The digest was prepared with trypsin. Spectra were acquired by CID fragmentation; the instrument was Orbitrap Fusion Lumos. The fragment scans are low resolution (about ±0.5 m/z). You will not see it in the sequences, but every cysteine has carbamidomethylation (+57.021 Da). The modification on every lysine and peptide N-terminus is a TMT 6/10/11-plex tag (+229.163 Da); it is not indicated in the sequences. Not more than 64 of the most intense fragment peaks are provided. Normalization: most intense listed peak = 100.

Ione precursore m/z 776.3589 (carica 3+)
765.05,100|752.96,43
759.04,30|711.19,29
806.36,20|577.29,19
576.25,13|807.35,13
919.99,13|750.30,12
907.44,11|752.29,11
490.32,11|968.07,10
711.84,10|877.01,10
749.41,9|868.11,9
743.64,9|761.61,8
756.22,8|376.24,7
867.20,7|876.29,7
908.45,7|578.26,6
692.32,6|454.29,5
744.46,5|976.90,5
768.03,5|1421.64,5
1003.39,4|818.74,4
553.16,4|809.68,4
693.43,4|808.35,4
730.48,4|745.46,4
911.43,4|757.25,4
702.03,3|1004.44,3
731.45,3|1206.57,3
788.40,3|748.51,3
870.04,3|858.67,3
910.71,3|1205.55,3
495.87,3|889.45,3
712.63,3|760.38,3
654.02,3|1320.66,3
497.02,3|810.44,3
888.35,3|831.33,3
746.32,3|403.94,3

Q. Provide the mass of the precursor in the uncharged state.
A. Multiplying (m/z − 1.00728) by 3 gives a neutral mass of 2326.055 Da.

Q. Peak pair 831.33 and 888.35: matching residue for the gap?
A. Observed difference: 57.02. Matching residue: glycine (G). Residue mass: 57.02.

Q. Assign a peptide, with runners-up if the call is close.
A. DSGSPTGGDSDNTTGGDSNK - 99%

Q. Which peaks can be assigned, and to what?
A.
ion	m/z
y1	376.24
y7^2+	454.29
y2	490.32
b4	576.25
y3	577.29
y3 M+1	578.26
y4	692.32
b13^2+ or y12-H2O^2+	711.19
y5	749.41
b14-H2O^2+	752.29
y6-H2O	788.40
y6	806.36
y6 M+1	807.35
b7	831.33
b8	888.35
y7-H2O	889.45
y7	907.44
y7 M+1	908.45
y17^2+	919.99
b9	1003.39
b9 M+1	1004.44
b11	1205.55
y12-H2O	1421.64

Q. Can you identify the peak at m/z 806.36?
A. The annotation at m/z 806.36 is y6, which stands for the last 6 residues (GGDSNK), charge 1+.

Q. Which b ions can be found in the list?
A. b4, b7, b8, b9 and b11.